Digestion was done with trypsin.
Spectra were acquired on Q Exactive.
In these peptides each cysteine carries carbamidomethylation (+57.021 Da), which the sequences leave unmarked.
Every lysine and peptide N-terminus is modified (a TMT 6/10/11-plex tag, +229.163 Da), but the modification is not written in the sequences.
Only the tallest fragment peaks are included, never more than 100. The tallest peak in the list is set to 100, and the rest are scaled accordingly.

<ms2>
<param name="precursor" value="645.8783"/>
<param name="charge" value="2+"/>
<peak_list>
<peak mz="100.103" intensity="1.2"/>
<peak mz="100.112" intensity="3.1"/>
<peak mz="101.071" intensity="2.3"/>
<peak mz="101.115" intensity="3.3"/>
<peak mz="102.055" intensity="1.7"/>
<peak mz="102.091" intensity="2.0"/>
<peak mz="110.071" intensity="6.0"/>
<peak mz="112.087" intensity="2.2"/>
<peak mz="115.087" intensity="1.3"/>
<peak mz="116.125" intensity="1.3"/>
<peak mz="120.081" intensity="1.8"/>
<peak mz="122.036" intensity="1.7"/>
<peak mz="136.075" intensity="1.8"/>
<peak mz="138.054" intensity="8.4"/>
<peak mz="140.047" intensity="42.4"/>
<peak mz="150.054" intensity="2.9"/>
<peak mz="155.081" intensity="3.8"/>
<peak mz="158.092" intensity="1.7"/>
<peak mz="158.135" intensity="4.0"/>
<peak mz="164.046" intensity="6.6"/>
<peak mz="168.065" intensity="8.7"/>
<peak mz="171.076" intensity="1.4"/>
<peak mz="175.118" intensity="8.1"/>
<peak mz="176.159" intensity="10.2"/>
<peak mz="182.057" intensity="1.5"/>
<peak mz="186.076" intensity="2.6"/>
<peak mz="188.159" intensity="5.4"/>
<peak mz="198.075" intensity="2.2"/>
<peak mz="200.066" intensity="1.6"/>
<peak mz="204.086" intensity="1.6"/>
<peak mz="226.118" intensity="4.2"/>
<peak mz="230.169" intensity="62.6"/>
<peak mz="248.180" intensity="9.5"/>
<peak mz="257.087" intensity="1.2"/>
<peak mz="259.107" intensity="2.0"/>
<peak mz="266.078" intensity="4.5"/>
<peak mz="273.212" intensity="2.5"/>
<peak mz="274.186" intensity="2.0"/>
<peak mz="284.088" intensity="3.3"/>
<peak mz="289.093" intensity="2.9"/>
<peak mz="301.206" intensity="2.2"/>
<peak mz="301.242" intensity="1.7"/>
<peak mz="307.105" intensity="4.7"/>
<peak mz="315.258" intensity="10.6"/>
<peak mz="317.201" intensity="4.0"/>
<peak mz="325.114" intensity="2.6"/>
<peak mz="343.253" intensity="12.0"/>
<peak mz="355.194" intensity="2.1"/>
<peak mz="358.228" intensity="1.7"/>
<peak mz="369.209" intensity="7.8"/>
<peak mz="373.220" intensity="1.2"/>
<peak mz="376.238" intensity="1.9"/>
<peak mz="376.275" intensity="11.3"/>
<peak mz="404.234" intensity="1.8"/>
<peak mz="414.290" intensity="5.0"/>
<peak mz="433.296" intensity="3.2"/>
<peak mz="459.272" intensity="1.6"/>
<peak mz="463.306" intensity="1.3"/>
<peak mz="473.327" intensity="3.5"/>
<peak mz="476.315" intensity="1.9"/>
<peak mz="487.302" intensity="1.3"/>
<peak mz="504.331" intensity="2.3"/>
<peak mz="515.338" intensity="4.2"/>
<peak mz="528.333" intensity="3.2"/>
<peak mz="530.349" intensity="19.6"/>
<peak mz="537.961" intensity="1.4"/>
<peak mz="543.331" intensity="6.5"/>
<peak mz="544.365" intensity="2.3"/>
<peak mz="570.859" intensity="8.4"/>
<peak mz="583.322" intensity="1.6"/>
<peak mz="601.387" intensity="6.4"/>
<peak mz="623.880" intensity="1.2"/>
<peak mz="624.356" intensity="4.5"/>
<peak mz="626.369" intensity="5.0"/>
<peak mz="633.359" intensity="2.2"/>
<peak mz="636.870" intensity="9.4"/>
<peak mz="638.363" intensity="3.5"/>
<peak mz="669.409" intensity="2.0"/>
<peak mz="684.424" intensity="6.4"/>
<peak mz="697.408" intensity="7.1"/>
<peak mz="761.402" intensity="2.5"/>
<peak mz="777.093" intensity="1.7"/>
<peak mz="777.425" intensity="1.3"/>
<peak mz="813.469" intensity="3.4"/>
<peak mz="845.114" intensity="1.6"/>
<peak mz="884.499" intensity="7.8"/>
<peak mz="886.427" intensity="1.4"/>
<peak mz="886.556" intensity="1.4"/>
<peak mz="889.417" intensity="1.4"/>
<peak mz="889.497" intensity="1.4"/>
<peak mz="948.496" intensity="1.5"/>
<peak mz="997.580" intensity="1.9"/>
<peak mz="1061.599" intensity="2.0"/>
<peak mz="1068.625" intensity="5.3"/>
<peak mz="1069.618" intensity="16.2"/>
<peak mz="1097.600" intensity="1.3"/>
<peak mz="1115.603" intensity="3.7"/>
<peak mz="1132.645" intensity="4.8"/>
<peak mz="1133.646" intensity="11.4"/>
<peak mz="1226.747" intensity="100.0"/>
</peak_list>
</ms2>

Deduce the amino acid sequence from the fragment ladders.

From precursor m/z 645.8783 and charge 2+, the neutral mass comes to 1289.742 Da.

y ladder from the C-terminus, baseline water + proton = 19.018:
y1 376.275: +357.257 = K(+229.16)
y2 433.296: +57.021 = G
y3 530.349: +97.053 = P
y4 601.387: +71.038 = A
y? 948.496: +347.109 = a gap of unknown composition
End of the y ladder to MH+: 342.25 = L/I with the terminal +229.16

Here is the b series, read from the N-terminus and starting from a proton (1.007):
b1 343.253: +342.246 = L/I with the terminal +229.16
b2 414.290: +71.037 = A
b3 543.331: +129.041 = E
b5 761.402: +218.071 = perhaps A + M(+15.99), or M + S (order unknown)
From the last b ion to the whole peptide (MH+ - H2O): 511.34 = a gap of unknown composition

The complement of y 601.387 lies 147.04 from b 543.331: M(+15.99)

Result: IAEM[Oxidation]APGK, 1289.742 Da (calculated). Caveat: nothing in these steps tells L from I.

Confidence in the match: 99%
Peak labels: 102.055 -> Imm-E; 230.169 -> whole tag; 315.258 -> a_1; 343.253 -> b_1; 376.275 -> y_1; 414.290 -> b_2; 433.296 -> y_2; 515.338 -> a_3; 530.349 -> y_3; 543.331 -> b_3; 601.387 -> y_4; 626.369 -> b_4-CH4SO; 636.870 -> p-H2O++; 684.424 -> y_5-CH4SO; 697.408 -> b_5-CH4SO; 761.402 -> b_5; 813.469 -> y_6-CH4SO; 884.499 -> y_7-CH4SO; 948.496 -> y_7